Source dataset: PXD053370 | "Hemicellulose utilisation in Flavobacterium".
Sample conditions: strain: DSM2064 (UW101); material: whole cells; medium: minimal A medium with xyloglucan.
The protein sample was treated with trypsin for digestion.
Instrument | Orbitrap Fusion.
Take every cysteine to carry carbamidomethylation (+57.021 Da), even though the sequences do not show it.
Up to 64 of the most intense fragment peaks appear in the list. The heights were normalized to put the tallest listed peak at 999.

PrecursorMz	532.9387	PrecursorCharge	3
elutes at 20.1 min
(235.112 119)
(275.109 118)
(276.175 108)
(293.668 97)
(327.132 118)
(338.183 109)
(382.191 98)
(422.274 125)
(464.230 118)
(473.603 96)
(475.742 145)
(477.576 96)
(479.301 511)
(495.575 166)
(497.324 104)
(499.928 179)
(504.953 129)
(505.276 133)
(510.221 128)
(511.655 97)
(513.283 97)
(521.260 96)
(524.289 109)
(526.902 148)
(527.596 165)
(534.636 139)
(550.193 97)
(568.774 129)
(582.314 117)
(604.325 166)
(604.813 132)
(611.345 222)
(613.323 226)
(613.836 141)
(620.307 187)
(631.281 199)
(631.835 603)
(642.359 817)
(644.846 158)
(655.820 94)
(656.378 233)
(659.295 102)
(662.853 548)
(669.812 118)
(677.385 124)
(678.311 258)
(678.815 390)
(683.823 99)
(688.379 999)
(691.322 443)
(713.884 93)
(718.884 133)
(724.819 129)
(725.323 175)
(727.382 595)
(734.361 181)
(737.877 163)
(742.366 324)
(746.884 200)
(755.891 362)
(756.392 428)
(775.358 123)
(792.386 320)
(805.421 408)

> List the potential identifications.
{"LKGYNTDYYGFKK": "99%"}

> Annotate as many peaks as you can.
- y3, 422.274
- y4, 479.301
- y5, 642.359
- y11 2+, 678.311
- y11 2+ isotope, 678.815
- y12 2+, 742.366
- b7-NH3, 775.358
- b7, 792.386
- y6, 805.421

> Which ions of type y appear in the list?
y3, y4, y5, y6, y11 and y12.

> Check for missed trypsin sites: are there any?
2: after K2 and K12.

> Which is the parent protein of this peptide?
Shikimate dehydrogenase (aroE, A0AAC9D067, Flavobacterium anhuiense), residues 102 to 114 (shared; other genes: 2).